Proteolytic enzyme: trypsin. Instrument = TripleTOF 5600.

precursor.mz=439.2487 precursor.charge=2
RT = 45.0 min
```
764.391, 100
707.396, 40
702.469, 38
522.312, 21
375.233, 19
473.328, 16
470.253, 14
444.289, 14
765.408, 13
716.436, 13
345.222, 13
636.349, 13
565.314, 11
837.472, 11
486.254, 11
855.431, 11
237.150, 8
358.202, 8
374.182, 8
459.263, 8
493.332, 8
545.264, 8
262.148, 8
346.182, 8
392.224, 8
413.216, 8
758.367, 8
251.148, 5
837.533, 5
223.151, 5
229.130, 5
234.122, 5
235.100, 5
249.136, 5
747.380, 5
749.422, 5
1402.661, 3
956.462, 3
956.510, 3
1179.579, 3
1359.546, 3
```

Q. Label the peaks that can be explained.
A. 262.15 [y2], 375.23 [y3], 522.31 [y4], 636.35 [y5], 707.40 [y6], 764.39 [y7], 358.20 [y3-NH3], 747.38 [y7-NH3]

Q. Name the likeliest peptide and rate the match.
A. IGANFLSR, probability 99%

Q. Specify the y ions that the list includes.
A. y2, y3, y4, y5, y6 and y7.

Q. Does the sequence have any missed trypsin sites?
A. None present.